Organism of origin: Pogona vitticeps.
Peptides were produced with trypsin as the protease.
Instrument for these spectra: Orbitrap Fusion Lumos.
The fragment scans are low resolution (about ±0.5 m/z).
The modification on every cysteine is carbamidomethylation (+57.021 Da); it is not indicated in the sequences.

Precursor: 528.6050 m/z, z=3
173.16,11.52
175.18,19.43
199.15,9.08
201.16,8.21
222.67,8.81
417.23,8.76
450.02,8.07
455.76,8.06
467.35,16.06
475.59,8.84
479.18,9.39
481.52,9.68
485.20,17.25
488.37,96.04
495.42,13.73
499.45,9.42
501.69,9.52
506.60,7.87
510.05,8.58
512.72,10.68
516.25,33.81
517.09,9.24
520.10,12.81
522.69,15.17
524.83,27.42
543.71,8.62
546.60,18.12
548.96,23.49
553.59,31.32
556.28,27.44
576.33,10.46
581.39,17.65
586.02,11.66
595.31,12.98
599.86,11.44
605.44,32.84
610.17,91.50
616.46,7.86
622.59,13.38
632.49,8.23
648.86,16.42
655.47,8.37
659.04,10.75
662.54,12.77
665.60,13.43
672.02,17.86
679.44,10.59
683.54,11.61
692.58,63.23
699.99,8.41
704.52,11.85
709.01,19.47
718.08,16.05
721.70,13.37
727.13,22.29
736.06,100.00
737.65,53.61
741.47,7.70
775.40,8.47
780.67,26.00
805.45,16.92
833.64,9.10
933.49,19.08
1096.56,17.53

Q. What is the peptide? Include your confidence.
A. ISSSLYQTKQDASR
Certainty: secure
Next best: n/a

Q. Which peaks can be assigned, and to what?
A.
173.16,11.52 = a2
175.18,19.43 = y1
199.15,9.08 = n/a
201.16,8.21 = b2
222.67,8.81 = n/a
417.23,8.76 = n/a
450.02,8.07 = n/a
455.76,8.06 = n/a
467.35,16.06 = y8²⁺
475.59,8.84 = n/a
479.18,9.39 = n/a
481.52,9.68 = n/a
485.20,17.25 = n/a
488.37,96.04 = b5
495.42,13.73 = n/a
499.45,9.42 = n/a
501.69,9.52 = n/a
506.60,7.87 = n/a
510.05,8.58 = n/a
512.72,10.68 = n/a
516.25,33.81 = n/a
517.09,9.24 = n/a
520.10,12.81 = n/a
522.69,15.17 = precursor-H2O³⁺
524.83,27.42 = n/a
543.71,8.62 = n/a
546.60,18.12 = n/a
548.96,23.49 = y9²⁺
553.59,31.32 = n/a
556.28,27.44 = n/a
576.33,10.46 = y5
581.39,17.65 = n/a
586.02,11.66 = n/a
595.31,12.98 = n/a
599.86,11.44 = n/a
605.44,32.84 = y10²⁺
610.17,91.50 = n/a
616.46,7.86 = n/a
622.59,13.38 = n/a
632.49,8.23 = n/a
648.86,16.42 = y11²⁺
655.47,8.37 = n/a
659.04,10.75 = n/a
662.54,12.77 = n/a
665.60,13.43 = n/a
672.02,17.86 = n/a
679.44,10.59 = n/a
683.54,11.61 = n/a
692.58,63.23 = y12²⁺
699.99,8.41 = n/a
704.52,11.85 = y6
709.01,19.47 = n/a
718.08,16.05 = n/a
721.70,13.37 = n/a
727.13,22.29 = n/a
736.06,100.00 = y13²⁺
737.65,53.61 = n/a
741.47,7.70 = n/a
775.40,8.47 = n/a
780.67,26.00 = n/a
805.45,16.92 = y7
833.64,9.10 = n/a
933.49,19.08 = y8
1096.56,17.53 = y9

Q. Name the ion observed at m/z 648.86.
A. The signal at m/z 648.86 is annotated y11²⁺: the last 11 residues (SLYQTKQDASR), charge 2+.

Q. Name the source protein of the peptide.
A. Synaptopodin-2 isoform X1 (SYNPO2, A0A6J0SQE1), residues 541 to 554.